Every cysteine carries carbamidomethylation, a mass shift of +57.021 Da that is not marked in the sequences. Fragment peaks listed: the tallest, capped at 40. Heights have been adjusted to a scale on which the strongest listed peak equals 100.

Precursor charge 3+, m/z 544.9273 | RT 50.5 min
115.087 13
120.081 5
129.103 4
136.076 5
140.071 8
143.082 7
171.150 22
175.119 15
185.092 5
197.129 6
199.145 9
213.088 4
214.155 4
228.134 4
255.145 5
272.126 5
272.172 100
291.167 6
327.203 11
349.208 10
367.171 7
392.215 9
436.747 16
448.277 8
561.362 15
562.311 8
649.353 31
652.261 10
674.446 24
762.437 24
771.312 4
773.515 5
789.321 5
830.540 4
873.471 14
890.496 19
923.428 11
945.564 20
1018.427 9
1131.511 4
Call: ETLTQHPEYFDPR
Conf.: fairly high, 90%
Elemental formula: C73H105N19O24 | Calculated monoisotopic mass: 1631.7580 Da | Explained intensity: 33% | Protein match: Fructose-1,6-bisphosphate aldolase, class II (fba, D8E032) | Residues: 293-305
Peak assignments:
  175.119 y1
  272.172 y2
  923.428 y7
  255.145 y2-NH3
  213.088 b2-H2O
  367.171 int. TQH
  652.261 int. PEYFD
  120.081 imm F
  136.076 imm Y
Likely interfering peptide: VVQISGLTSGK, charge 2, m/z 544.82; its peaks: b2 199.145, y3 291.167, b3 327.203, y4 392.215, y7 649.353, y8 762.437, y9 890.496

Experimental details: This sample is of Segatella baroniae B14 origin. Sample details: strain: B14; material: cells; medium: M2-B. Protease for the digest: trypsin. Peptides were fragmented with HCD and the spectra were recorded on Q Exactive HF.